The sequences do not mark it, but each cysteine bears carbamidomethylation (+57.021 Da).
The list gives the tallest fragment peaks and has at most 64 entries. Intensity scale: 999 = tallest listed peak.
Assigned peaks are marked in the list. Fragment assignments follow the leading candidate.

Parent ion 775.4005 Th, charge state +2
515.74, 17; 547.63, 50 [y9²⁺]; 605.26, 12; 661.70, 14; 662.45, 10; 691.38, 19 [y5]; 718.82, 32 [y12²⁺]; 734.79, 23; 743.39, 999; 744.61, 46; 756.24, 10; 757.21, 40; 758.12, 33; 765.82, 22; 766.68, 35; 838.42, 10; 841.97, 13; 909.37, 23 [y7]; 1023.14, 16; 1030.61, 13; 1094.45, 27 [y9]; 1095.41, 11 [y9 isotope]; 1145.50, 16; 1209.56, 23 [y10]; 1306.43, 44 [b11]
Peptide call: INIDANAM[Oxidation]YRQPK 99%
Monoisotopic mass: 1548.7719 Da; Matched intensity: 15%

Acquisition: Enzyme used for proteolysis: trypsin. Mass spectrometer: LTQ Orbitrap. Fragmentation method: CID. Expect fragment mass errors of up to 0.5 m/z.